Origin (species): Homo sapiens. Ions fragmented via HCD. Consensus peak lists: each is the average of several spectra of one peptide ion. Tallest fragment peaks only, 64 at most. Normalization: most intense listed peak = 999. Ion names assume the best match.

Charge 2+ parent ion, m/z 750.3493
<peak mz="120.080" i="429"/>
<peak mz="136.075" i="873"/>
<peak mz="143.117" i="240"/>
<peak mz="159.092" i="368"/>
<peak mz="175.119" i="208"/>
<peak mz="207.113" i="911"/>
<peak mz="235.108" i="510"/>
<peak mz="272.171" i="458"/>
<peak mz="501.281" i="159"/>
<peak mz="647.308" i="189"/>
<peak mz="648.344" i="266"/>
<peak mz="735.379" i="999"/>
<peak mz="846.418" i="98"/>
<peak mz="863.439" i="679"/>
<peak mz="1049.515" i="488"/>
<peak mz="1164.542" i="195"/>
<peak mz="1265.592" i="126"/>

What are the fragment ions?
120.080: imm(F); 136.075: imm(Y); 159.092: imm(W); 175.119: y1; 207.113: a2; 235.108: b2; 272.171: y2; 501.281: y4; 648.344: y5; 735.379: y6; 846.418: y7-17; 863.439: y7; 1049.515: y8; 1164.542: y9; 1265.592: y10

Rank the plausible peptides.
AYTDWQSFTQPR
Assignment confidence: confident, 99%

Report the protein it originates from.
Desmocollin-1 (DSC1, Q08554), residues 815 to 826.

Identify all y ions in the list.
y1, y2, y4, y5, y6, y7, y8, y9 and y10.